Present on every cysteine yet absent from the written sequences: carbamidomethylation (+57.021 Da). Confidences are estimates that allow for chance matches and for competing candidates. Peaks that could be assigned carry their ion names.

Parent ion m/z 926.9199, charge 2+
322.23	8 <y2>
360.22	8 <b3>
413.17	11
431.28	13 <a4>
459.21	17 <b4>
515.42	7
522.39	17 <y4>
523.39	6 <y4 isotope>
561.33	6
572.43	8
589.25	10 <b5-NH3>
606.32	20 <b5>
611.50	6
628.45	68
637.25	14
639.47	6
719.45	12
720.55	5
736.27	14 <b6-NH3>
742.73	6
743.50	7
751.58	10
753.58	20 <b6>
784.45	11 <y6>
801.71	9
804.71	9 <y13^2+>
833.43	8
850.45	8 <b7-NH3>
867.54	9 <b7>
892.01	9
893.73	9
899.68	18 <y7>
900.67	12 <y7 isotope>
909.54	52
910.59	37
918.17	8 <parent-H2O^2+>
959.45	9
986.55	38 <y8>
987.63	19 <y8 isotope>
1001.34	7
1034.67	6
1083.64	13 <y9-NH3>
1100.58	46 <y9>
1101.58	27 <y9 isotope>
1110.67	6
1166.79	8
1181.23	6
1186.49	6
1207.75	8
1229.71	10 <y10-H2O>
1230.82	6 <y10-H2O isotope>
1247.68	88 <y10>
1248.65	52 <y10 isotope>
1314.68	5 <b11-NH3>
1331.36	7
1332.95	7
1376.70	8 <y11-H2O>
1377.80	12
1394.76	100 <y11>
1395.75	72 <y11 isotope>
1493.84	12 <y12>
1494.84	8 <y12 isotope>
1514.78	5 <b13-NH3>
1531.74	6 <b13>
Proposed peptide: MNNVFFNSDFDSIFR
Probability correct: 99%
Modified residues: none
Share of listed intensity explained: 66%
Cleavages seen: 10 of 14
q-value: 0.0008
Protein: ATP-dependent Clp protease ATP-binding subunit ClpL (CNH36_14295, A0AAU8WUR7)
Protein positions: 1-15
Protein's organism: Staphylococcus aureus
Residues whose order the peaks leave open: M1-N2, F10-D11, S12-I13, F14-R15

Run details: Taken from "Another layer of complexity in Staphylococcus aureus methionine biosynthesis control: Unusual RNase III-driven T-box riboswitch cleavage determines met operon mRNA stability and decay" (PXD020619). Species sampled: Staphylococcus aureus subsp. aureus str. Newman. Sample details: strain: Newman; material: cells; medium: chemically defined medium without methionine; treatment: methionine addition after methionine deprivation; dose: 10 mM methionine. Digestion protease: trypsin. MS2 resolution: low (0.5 m/z tolerance).